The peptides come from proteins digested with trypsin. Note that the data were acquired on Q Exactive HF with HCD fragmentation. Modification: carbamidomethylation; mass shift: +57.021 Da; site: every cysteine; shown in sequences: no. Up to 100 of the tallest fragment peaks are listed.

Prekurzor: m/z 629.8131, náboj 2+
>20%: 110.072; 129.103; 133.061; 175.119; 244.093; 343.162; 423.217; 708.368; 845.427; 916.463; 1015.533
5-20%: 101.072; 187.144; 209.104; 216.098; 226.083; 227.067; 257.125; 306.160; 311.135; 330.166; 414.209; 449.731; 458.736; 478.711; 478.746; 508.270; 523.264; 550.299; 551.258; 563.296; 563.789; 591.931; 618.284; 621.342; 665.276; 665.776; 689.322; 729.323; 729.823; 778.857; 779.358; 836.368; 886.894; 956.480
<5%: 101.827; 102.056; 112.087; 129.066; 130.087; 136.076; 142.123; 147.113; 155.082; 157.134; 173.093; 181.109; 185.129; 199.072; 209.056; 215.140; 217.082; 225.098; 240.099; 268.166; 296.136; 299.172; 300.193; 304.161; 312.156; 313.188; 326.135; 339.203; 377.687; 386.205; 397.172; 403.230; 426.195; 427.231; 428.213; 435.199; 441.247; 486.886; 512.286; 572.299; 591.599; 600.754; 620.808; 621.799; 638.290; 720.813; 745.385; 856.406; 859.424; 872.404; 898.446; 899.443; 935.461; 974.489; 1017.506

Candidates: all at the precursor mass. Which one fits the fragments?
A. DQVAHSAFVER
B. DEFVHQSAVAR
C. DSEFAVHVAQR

A, i.e. DQVAHSAFVER. The counts of b and y ions that match are 17 for A, 2 for B and 2 for C.

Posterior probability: 0.99
Identified fragments:
101.07,immonium Q
102.06,immonium E
110.07,immonium H
112.09,immonium R-NH3
175.12,y1
181.11,int AH-CO
209.10,int AH
216.10,a2
225.10,int HS
226.08,b2-H2O
227.07,b2-NH3
244.09,b2
296.14,int AHS
299.17,int QVA
304.16,y2
311.14,b6-NH3²⁺
326.14,b3-NH3
343.16,b3
386.21,y3-NH3
397.17,b4-NH3
403.23,y3
414.21,y7-H2O²⁺
423.22,y7²⁺
449.73,y8-H2O²⁺
458.74,y8²⁺
508.27,y9²⁺
523.26,a5
550.30,y4
551.26,b5
563.30,y10-H2O²⁺
563.79,y10-NH3²⁺
572.30,y10²⁺
620.81,precursor-H2O²⁺
621.34,y5
638.29,b6
708.37,y6
845.43,y7
898.45,y8-H2O
899.44,y8-NH3
916.46,y8
1015.53,y9